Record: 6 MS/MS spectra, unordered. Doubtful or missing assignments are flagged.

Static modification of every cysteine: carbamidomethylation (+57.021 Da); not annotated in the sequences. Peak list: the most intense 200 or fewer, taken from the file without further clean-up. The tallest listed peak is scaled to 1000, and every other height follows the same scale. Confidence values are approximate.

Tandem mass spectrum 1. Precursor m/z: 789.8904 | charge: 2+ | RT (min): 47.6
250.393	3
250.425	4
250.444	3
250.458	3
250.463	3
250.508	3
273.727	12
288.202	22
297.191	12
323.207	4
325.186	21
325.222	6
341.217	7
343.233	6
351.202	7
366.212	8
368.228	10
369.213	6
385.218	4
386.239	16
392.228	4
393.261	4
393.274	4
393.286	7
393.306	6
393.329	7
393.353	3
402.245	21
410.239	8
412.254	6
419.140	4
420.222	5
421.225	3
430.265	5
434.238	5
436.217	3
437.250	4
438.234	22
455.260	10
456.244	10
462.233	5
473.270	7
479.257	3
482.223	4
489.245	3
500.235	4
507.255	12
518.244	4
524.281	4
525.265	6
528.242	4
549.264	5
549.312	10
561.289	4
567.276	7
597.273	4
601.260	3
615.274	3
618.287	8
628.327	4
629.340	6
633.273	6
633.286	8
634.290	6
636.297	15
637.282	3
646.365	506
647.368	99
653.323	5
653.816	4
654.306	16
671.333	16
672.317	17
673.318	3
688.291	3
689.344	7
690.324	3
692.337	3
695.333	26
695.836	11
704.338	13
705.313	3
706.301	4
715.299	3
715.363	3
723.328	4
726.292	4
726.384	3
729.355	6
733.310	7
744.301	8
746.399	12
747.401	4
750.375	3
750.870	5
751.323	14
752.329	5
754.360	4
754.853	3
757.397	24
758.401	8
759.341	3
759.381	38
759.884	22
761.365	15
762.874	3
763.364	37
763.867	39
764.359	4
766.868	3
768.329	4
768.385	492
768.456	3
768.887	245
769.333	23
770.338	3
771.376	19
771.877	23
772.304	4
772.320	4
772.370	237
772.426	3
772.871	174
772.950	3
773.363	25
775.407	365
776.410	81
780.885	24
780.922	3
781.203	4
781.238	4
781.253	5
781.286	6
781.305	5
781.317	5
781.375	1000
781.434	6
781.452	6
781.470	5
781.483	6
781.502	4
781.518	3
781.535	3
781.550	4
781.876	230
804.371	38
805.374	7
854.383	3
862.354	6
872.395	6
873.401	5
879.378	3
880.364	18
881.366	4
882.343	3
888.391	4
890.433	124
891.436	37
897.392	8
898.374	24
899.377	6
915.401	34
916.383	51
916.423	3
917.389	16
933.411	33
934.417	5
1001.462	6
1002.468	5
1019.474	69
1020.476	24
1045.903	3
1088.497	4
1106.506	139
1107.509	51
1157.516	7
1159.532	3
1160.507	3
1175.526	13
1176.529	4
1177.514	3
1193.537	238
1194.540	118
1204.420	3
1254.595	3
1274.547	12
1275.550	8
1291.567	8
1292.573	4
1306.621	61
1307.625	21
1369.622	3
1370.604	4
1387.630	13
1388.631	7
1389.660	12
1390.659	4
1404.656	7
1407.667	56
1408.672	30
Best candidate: (carb)-KTISSEDEPFNLR, strong
PTMs: carbamylation on the N-terminus
Share of listed intensity explained: 61%
Neutral mass: 1577.766 Da
Order not fixed by the main ion series: none
Peak identities:
| m/z | ion |
|---|---|
| 288.202 | y2 |
| 368.228 | b3-H2O |
| 369.213 | b3-NH3 |
| 385.218 | y3-NH3 |
| 386.239 | b3 |
| 402.245 | y3 |
| 419.140 | internal SSED |
| 455.260 | b4-H2O |
| 456.244 | b4-NH3 |
| 473.270 | b4 |
| 549.312 | y4 |
| 597.273 | y10^2 |
| 629.340 | y5-NH3 |
| 637.282 | b11-H2O^2 |
| 646.365 | y5 |
| 647.368 | y5+i |
| 653.816 | y11^2 |
| 671.333 | b6-H2O |
| 672.317 | b6-NH3 |
| 673.318 | b6-NH3+i |
| 689.344 | b6 |
| 695.333 | y12-H2O^2 |
| 695.836 | y12-H2O^2+i |
| 704.338 | y12^2 |
| 757.397 | y6-H2O |
| 758.401 | y6-H2O+i |
| 775.407 | y6 |
| 776.410 | y6+i |
| 780.885 | prec-H2O^2 |
| 781.375 | prec-NH3^2 |
| 804.371 | b7 |
| 805.374 | b7+i |
| 890.433 | y7 |
| 891.436 | y7+i |
| 915.401 | b8-H2O |
| 916.383 | b8-NH3 |
| 917.389 | b8-NH3+i |
| 933.411 | b8 |
| 934.417 | b8+i |
| 1001.462 | y8-H2O |
| 1002.468 | y8-H2O+i |
| 1019.474 | y8 |
| 1020.476 | y8+i |
| 1088.497 | y9-H2O |
| 1106.506 | y9 |
| 1107.509 | y9+i |
| 1159.532 | b10-H2O |
| 1160.507 | b10-NH3 |
| 1175.526 | y10-H2O |
| 1176.529 | y10-H2O+i |
| 1193.537 | y10 |
| 1194.540 | y10+i |
| 1274.547 | b11-NH3 |
| 1275.550 | b11-NH3+i |
| 1291.567 | b11 |
| 1292.573 | b11+i |
| 1306.621 | y11 |
| 1307.625 | y11+i |
| 1387.630 | b12-NH3 |
| 1388.631 | b12-NH3+i |
| 1389.660 | y12-H2O |
| 1390.659 | y12-H2O+i |
| 1404.656 | b12 |
| 1407.667 | y12 |
| 1408.672 | y12+i |

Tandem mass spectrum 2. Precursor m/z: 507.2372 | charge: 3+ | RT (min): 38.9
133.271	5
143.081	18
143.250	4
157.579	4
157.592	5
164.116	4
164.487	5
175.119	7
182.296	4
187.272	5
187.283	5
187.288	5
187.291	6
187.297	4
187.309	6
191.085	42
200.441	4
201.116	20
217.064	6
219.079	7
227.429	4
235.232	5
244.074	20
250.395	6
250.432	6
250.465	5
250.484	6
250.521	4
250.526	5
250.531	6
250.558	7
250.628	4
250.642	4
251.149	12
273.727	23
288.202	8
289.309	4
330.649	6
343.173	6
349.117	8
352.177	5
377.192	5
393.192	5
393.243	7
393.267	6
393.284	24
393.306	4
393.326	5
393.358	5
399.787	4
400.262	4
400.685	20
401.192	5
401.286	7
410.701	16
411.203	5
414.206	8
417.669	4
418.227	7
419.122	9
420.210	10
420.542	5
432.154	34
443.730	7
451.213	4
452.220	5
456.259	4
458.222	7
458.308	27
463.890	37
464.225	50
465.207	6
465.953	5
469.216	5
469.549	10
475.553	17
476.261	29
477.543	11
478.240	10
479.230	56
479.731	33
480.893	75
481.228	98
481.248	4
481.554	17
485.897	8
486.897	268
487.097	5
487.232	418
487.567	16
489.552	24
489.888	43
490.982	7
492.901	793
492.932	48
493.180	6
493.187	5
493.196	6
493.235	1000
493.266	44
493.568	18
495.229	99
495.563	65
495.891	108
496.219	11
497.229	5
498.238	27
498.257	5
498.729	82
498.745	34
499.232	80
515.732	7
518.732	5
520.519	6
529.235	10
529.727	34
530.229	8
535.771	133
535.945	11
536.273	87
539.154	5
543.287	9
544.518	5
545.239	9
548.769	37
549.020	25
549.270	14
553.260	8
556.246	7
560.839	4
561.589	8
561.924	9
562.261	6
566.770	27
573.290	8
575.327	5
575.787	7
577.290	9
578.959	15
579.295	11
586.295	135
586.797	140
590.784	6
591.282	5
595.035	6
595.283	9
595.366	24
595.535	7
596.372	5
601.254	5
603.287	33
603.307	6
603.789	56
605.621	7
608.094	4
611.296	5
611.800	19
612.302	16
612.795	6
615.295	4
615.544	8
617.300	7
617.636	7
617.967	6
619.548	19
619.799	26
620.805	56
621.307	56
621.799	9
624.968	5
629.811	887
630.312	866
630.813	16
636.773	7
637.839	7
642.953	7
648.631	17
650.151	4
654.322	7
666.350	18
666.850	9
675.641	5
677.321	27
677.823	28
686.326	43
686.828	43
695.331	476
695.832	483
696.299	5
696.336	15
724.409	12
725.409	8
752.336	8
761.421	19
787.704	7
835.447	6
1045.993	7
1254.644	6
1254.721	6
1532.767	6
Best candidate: (carb)-SMSTIHYNSHATK, strong
PTMs: carbamylation on the N-terminus
Share of listed intensity explained: 44%
Neutral mass: 1518.690 Da
Order not fixed by the main ion series: Y7-N8, T12-K13
Peak identities:
| m/z | ion |
|---|---|
| 244.074 | b2-H2O |
| 349.117 | b3 |
| 410.701 | y7^2 |
| 411.203 | y7^2+i |
| 420.210 | y11^3 |
| 420.542 | y11^3+i |
| 432.154 | b4-H2O |
| 456.259 | y4 |
| 463.890 | y12^3 |
| 464.225 | y12^3+i |
| 479.230 | y8^2 |
| 479.731 | y8^2+i |
| 535.771 | y9^2 |
| 536.273 | y9^2+i |
| 543.287 | y5 |
| 545.239 | b5-H2O |
| 577.290 | y10-H2O^2 |
| 586.295 | y10^2 |
| 586.797 | y10^2+i |
| 601.254 | b10^2 |
| 620.805 | y11-H2O^2 |
| 621.307 | y11-H2O^2+i |
| 629.811 | y11^2 |
| 630.312 | y11^2+i |
| 630.813 | y11^2+2i |
| 636.773 | b11^2 |
| 686.326 | y12-H2O^2 |
| 686.828 | y12-H2O^2+i |
| 695.331 | y12^2 |
| 695.832 | y12^2+i |
| 696.336 | y12^2+2i |

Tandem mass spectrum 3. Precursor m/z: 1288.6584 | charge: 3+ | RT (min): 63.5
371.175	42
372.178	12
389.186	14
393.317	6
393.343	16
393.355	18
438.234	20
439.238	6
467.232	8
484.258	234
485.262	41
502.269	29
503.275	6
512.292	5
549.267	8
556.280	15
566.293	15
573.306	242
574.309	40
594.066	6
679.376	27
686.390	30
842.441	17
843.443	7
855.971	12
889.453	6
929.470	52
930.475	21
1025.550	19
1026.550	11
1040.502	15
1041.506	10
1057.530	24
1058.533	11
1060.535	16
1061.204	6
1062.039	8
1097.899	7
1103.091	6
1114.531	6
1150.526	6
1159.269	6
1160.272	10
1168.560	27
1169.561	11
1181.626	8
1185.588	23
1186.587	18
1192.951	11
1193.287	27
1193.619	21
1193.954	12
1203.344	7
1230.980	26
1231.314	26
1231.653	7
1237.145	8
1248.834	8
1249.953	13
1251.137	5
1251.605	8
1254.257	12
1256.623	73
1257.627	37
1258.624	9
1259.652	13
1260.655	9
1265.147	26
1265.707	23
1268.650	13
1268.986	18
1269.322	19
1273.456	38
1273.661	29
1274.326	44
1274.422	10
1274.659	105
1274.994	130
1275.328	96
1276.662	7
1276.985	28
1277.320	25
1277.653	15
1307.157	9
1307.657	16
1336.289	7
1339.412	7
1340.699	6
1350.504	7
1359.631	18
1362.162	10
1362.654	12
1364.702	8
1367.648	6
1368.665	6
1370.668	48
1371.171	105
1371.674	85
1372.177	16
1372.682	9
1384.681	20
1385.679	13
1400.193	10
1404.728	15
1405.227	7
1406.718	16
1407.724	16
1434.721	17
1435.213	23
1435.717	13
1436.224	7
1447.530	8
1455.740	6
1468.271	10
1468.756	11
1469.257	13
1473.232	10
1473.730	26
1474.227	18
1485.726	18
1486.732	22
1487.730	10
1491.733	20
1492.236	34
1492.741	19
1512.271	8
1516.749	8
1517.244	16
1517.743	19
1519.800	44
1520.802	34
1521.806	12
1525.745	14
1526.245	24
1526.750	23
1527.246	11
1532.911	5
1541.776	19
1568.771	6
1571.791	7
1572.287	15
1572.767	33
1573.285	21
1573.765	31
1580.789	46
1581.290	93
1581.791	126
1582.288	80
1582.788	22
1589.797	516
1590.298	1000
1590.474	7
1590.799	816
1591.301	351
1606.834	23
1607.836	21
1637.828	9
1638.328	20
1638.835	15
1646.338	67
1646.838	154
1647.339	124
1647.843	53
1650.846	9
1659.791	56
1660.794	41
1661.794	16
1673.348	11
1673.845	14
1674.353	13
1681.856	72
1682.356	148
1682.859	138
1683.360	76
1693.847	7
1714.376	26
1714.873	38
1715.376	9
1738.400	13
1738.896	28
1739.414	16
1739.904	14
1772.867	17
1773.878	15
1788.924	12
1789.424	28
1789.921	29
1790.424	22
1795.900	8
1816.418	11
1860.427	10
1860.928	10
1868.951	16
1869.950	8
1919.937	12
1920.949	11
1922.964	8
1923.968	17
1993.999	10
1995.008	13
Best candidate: (carb)-MITLAIPVNKPGRFESFFLSSTQAQQSYLQGFSK, strong
PTMs: carbamylation on the N-terminus
Share of listed intensity explained: 77%
Neutral mass: 3862.953 Da
Order not fixed by the main ion series: M1-I2, P7-V8, P11-E15, S16-F17, G31-K34
Peak identities:
| m/z | ion |
|---|---|
| 371.175 | b3-H2O |
| 372.178 | b3-H2O+i |
| 389.186 | b3 |
| 438.234 | y4 |
| 439.238 | y4+i |
| 484.258 | b4-H2O |
| 485.262 | b4-H2O+i |
| 502.269 | b4 |
| 503.275 | b4+i |
| 549.267 | y5-NH3 |
| 566.293 | y5 |
| 573.306 | b5 |
| 574.309 | b5+i |
| 679.376 | y6 |
| 686.390 | b6 |
| 842.441 | y7 |
| 843.443 | y7+i |
| 855.971 | b15^2 |
| 929.470 | y8 |
| 930.475 | y8+i |
| 1040.502 | y9-NH3 |
| 1041.506 | y9-NH3+i |
| 1057.530 | y9 |
| 1058.533 | y9+i |
| 1103.091 | b19^2 |
| 1159.269 | y31^3 |
| 1168.560 | y10-NH3 |
| 1169.561 | y10-NH3+i |
| 1181.626 | b21-NH3^2 |
| 1185.588 | y10 |
| 1186.587 | y10+i |
| 1192.951 | y32^3 |
| 1193.287 | y32^3+i |
| 1193.619 | y32^3+2i |
| 1193.954 | y32^3+3i |
| 1256.623 | y11 |
| 1257.627 | y11+i |
| 1258.624 | y11+2i |
| 1362.162 | y24-NH3^2 |
| 1362.654 | y24-NH3^2+i |
| 1367.648 | y12-NH3 |
| 1370.668 | y24^2 |
| 1371.171 | y24^2+i |
| 1371.674 | y24^2+2i |
| 1372.177 | y24^2+3i |
| 1384.681 | y12 |
| 1385.679 | y12+i |
| 1434.721 | y25^2 |
| 1435.213 | y25^2+i |
| 1435.717 | y25^2+2i |
| 1436.224 | y25^2+3i |
| 1468.271 | b26^2 |
| 1485.726 | y13 |
| 1486.732 | y13+i |
| 1487.730 | y13+2i |
| 1491.733 | y26^2 |
| 1492.236 | y26^2+i |
| 1492.741 | y26^2+2i |
| 1572.767 | y14 |
| 1573.765 | y14+i |
| 1580.789 | y28-H2O^2 |
| 1581.290 | y28-H2O^2+i |
| 1581.791 | y28-H2O^2+2i |
| 1582.288 | y28-H2O^2+3i |
| 1589.797 | y28^2 |
| 1590.298 | y28^2+i |
| 1590.799 | y28^2+2i |
| 1591.301 | y28^2+3i |
| 1637.828 | y29-NH3^2 |
| 1638.328 | y29-NH3^2+i |
| 1638.835 | y29-NH3^2+2i |
| 1646.338 | y29^2 |
| 1646.838 | y29^2+i |
| 1647.339 | y29^2+2i |
| 1647.843 | y29^2+3i |
| 1659.791 | y15 |
| 1660.794 | y15+i |
| 1661.794 | y15+2i |
| 1673.348 | y30-NH3^2 |
| 1673.845 | y30-NH3^2+i |
| 1674.353 | y30-NH3^2+2i |
| 1681.856 | y30^2 |
| 1682.356 | y30^2+i |
| 1682.859 | y30^2+2i |
| 1683.360 | y30^2+3i |
| 1738.400 | y31^2 |
| 1738.896 | y31^2+i |
| 1772.867 | y16 |
| 1773.878 | y16+i |
| 1788.924 | y32^2 |
| 1789.424 | y32^2+i |
| 1789.921 | y32^2+2i |
| 1790.424 | y32^2+3i |
| 1919.937 | y17 |
| 1920.949 | y17+i |

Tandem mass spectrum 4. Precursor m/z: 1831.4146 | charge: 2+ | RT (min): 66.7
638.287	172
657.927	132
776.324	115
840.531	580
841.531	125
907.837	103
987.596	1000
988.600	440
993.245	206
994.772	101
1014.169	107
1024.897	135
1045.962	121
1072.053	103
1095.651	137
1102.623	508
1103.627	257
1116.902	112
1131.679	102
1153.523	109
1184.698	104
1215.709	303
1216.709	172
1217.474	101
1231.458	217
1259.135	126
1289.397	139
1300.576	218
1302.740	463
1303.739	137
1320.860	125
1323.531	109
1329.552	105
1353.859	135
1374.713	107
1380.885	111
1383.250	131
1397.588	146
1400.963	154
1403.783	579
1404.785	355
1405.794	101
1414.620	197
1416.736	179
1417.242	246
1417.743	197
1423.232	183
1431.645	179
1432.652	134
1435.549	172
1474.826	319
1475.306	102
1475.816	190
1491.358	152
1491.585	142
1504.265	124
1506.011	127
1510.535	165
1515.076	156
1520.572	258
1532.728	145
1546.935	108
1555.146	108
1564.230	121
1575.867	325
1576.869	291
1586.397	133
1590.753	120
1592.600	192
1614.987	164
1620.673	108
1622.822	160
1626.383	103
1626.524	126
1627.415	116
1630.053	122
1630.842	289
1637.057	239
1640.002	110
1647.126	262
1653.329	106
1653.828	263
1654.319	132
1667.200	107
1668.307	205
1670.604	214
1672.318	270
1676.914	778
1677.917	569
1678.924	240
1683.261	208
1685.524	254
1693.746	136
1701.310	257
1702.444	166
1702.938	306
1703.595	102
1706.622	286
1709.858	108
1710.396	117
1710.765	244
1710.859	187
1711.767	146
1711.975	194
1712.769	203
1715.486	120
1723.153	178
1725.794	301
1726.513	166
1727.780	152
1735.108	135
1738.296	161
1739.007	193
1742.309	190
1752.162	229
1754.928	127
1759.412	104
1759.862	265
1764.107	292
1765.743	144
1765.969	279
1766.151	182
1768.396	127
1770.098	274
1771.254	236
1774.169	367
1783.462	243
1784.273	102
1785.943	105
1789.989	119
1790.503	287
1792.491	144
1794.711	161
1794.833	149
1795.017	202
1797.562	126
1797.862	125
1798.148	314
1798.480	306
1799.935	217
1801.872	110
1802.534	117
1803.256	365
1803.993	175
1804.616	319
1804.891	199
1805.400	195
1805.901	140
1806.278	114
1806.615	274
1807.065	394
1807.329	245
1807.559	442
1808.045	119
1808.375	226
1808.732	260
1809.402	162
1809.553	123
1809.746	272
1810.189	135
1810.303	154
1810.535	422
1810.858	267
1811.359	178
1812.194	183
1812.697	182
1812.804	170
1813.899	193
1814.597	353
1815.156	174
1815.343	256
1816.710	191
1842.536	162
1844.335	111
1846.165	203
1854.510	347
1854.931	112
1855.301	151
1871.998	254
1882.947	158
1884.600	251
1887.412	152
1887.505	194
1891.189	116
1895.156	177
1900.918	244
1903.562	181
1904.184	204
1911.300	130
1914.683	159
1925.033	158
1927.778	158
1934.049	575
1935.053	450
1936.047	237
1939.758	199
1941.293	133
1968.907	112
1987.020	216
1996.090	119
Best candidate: QNIGQNSSPDIYNPQAGSITTATSLDFPALWLLK picked at isotope +1, very weak; Q(deam)NIGQNSSPDIYNPQAGSITTATSLDFPALWLLK, very weak; QNIGQN(deam)SSPDIYNPQAGSITTATSLDFPALWLLK, very weak; QN(deam)IGQNSSPDIYNPQAGSITTATSLDFPALWLLK, very weak
Neutral mass: 3660.815 Da (M+1 peak)
Peak identities for the first candidate:
| m/z | ion |
|---|---|
| 638.287 | b6-NH3 |
| 840.531 | y7 |
| 841.531 | y7+i |
| 987.596 | y8 |
| 988.600 | y8+i |
| 1102.623 | y9 |
| 1103.627 | y9+i |
| 1215.709 | y10 |
| 1216.709 | y10+i |
| 1300.576 | b12-NH3 |
| 1302.740 | y11 |
| 1303.739 | y11+i |
| 1403.783 | y12 |
| 1404.785 | y12+i |
| 1405.794 | y12+2i |
| 1414.620 | b13-NH3 |
| 1416.736 | y26^2 |
| 1417.242 | y26^2+i |
| 1417.743 | y26^2+2i |
| 1431.645 | b13 |
| 1432.652 | b13+i |
| 1474.826 | y13 |
| 1575.867 | y14 |
| 1576.869 | y14+i |
| 1653.329 | y31^2 |
| 1653.828 | y31^2+i |
| 1654.319 | y31^2+2i |
| 1676.914 | y15 |
| 1677.917 | y15+i |
| 1678.924 | y15+2i |
| 1709.858 | y32^2 |
| 1710.765 | b16-NH3 |
| 1711.767 | b16-NH3+i |
| 1712.769 | b16-NH3+2i |
| 1727.780 | b16 |
| 1789.989 | y16 |
| 1934.049 | y18 |
| 1935.053 | y18+i |
| 1936.047 | y18+2i |

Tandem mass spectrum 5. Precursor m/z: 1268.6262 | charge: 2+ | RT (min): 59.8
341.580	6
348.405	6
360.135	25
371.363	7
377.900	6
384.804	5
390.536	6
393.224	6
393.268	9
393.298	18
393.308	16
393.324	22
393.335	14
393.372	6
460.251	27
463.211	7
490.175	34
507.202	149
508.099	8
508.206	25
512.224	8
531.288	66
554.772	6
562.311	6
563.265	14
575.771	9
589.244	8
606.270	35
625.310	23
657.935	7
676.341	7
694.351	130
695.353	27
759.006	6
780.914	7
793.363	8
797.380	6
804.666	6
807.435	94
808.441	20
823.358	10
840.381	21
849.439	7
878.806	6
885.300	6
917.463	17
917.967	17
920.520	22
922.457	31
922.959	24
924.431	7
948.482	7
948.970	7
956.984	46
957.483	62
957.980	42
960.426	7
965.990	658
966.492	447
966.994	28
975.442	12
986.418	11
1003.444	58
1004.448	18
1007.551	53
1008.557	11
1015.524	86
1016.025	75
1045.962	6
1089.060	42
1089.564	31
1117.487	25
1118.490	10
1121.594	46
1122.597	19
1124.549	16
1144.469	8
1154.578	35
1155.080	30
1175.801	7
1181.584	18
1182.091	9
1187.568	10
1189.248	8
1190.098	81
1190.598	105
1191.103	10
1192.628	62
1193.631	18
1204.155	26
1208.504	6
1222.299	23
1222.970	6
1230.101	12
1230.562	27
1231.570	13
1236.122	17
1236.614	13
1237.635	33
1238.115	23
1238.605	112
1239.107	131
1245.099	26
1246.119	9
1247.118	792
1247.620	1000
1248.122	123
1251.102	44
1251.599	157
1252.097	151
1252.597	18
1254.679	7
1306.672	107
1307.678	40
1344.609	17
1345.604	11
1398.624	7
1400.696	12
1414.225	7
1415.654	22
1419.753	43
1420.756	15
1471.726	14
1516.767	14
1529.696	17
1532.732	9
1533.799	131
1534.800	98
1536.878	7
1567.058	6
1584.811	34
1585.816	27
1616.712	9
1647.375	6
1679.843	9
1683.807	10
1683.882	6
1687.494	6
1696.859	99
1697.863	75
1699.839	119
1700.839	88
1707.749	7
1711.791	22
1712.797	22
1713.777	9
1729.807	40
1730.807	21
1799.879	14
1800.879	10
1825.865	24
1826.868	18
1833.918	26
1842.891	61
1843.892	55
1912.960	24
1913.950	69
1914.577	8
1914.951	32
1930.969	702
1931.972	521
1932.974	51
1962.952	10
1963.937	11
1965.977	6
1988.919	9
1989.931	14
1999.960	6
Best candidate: (carb)-DSDAGDAGKALEELRASLYNEIR, very weak
Neutral mass: 2535.238 Da
Peak identities:
| m/z | ion |
|---|---|
| 531.288 | y4 |
| 676.341 | y5-H2O |
| 694.351 | y5 |
| 695.353 | y5+i |
| 807.435 | y6 |
| 808.441 | y6+i |
| 948.482 | y8-NH3 |
| 1015.524 | y18-H2O^2 |
| 1016.025 | y18-H2O^2+i |
| 1121.594 | y9 |
| 1122.597 | y9+i |
| 1181.584 | b22^2 |
| 1182.091 | b22^2+i |
| 1398.624 | b14-NH3 |
| 1415.654 | b14 |
| 1711.791 | b17-H2O |
| 1712.797 | b17-H2O+i |
| 1729.807 | b17 |
| 1730.807 | b17+i |
| 1825.865 | b18-NH3 |
| 1826.868 | b18-NH3+i |
| 1842.891 | b18 |
| 1843.892 | b18+i |
| 1988.919 | b19-NH3 |
| 1989.931 | b19-NH3+i |

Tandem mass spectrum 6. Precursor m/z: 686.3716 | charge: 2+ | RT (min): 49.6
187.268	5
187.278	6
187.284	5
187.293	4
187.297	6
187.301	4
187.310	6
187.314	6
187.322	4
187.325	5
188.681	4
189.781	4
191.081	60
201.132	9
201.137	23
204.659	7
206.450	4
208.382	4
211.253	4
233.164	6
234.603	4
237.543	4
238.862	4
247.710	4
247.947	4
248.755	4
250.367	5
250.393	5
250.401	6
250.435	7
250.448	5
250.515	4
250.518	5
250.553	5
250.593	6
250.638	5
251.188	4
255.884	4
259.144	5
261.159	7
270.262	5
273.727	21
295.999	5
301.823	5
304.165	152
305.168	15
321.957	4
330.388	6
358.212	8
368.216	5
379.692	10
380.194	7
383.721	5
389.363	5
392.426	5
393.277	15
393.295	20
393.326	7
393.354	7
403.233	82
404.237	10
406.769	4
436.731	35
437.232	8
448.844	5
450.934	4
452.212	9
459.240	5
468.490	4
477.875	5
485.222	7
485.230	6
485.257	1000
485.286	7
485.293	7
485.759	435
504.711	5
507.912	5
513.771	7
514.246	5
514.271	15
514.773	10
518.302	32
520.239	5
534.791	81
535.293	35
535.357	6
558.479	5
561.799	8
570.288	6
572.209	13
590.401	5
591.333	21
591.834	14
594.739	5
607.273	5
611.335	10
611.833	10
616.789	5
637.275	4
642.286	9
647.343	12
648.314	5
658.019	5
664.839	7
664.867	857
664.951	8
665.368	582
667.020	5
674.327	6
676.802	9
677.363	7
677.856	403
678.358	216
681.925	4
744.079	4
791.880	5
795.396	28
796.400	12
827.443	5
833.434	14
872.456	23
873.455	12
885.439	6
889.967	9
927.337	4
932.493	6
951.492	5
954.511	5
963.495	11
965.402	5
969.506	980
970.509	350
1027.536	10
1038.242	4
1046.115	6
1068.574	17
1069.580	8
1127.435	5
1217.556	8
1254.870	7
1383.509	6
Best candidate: (carb)-FLVPPQESQKR, strong
PTMs: carbamylation on the N-terminus
Share of listed intensity explained: 65%
Neutral mass: 1370.729 Da
Order not fixed by the main ion series: P5-Q6, S8-R11
Peak identities:
| m/z | ion |
|---|---|
| 191.081 | b1 |
| 304.165 | b2 |
| 305.168 | b2+i |
| 379.692 | y6-NH3^2 |
| 380.194 | y6-NH3^2+i |
| 403.233 | b3 |
| 404.237 | b3+i |
| 436.731 | y7^2 |
| 437.232 | y7^2+i |
| 452.212 | internal PPQE |
| 485.257 | y8^2 |
| 485.759 | y8^2+i |
| 518.302 | y4 |
| 534.791 | y9^2 |
| 535.293 | y9^2+i |
| 591.333 | y10^2 |
| 591.834 | y10^2+i |
| 647.343 | y5 |
| 677.363 | prec-H2O^2 |
| 677.856 | prec-NH3^2 |
| 678.358 | prec-NH3^2+i |
| 872.456 | y7 |
| 873.455 | y7+i |
| 951.492 | y8-H2O |
| 969.506 | y8 |
| 970.509 | y8+i |
| 1068.574 | y9 |
| 1069.580 | y9+i |

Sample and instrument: The digest was prepared with trypsin. MS/MS on LTQ Orbitrap, fragmentation by CID.